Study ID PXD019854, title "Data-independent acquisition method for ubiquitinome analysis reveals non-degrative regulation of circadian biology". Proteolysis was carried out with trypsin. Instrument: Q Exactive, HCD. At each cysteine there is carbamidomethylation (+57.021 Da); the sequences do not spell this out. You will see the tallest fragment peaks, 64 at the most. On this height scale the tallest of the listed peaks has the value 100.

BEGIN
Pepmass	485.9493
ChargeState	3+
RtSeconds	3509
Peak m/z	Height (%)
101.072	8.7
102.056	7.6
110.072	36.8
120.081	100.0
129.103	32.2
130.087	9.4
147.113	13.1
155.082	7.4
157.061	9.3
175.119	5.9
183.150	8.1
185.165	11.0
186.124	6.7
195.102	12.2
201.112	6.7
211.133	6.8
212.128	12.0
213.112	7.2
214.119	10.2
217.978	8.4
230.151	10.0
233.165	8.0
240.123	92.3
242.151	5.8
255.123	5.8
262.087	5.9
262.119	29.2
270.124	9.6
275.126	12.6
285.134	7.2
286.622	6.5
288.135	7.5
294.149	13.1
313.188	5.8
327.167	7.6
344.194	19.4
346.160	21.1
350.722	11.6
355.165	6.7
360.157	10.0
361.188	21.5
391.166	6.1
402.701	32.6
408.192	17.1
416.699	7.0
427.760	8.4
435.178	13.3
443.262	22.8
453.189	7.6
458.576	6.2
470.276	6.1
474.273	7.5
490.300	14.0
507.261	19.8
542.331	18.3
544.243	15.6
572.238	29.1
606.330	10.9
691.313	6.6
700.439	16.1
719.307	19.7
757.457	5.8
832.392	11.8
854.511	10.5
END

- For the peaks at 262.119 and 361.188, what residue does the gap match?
  The gap equals 99.069 and corresponds to valine (V), which has a residue mass of 99.068.

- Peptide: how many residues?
  12 residues.

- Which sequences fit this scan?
  * FNVIQPGPIK[GG]TK - almost certain, 99%

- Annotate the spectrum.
  101.072 (imm. Q), 120.081 (imm. F), 129.103 (y1-H2O), 130.087 (y1-NH3), 147.113 (y1), 230.151 (y2-H2O), 262.119 (b2), 350.722 (y5 2+), 361.188 (b3), 427.760 (y7 2+), 474.273 (b4), 490.300 (y3), 700.439 (y5), 757.457 (y6), 854.511 (y7)

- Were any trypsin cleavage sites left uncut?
  There are none.

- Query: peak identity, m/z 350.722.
  Peak at m/z 350.722, assigned y5 2+: the last 5 residues (PIKTK), charge 2+.